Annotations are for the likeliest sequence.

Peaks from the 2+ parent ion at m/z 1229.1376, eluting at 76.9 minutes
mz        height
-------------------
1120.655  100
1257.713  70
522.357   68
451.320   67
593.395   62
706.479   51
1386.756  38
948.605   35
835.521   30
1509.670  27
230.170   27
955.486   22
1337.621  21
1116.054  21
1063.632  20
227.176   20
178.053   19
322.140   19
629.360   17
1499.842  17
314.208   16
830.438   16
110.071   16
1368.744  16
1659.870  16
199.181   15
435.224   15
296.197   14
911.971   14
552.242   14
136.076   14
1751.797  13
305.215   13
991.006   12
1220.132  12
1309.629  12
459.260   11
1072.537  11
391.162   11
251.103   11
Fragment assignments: 451.320 [y1], 522.357 [y2], 593.395 [y3], 706.479 [y4], 835.521 [y5], 948.605 [y6], 1063.632 [y7], 1120.655 [y8], 1257.713 [y9], 629.360 [y9++], 1386.756 [y10], 1499.842 [y11], 1659.870 [y12], 830.438 [y12++], 911.971 [y13++], 955.486 [y14++], 991.006 [y15++], 1072.537 [y16++], 1116.054 [y17++], 227.176 [b2], 314.208 [b3], 1337.621 [b11], 1509.670 [b13], 1751.797 [b15], 1368.744 [y10-H2O], 296.197 [b3-H2O], 459.260 [b4-H2O], 199.181 [a2], 1309.629 [a11], 1220.132 [parent-H2O++], 251.103 [int. SY], 322.140 [int. SYA], 435.224 [int. LSYA], 110.071 [Imm-H], 136.076 [Imm-Y], 305.215 [intact tag]
Hits:
* LLSYASYC(cam)IEHGDLELAAK(tmtpro) (0.99)
Modified residues: carbamidomethylation on C8 and a TMTpro tag on K19
Calculated mass: 2456.2582 Da
Explained intensity: 93%
From protein: MICOS complex subunit Mic60 (Immt, Q8CAQ8)
Measured neutral mass: 2456.261 Da
Residues the ladder does not order: none

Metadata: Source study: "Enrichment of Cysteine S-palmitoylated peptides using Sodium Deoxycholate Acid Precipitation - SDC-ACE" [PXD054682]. Species listed for the study: Acyrthosiphon pisum and Mus musculus. Conditions of this sample: material: tissue membrane protein fraction (pooled TMT mix of six tissues); tmt channels: kidney, heart, brain, liver, brown adipose tissue, white adipose tissue (2 replicates each), tissue mixture; extract: SDC-ACE enriched de-palmitoylated peptides; method: TMTpro labelling, high pH RP fractionation, Orbitrap Exploris 480, HCD; fraction: high pH fraction 04. Peptides were produced with trypsin as the protease. Ion dissociation was performed by HCD.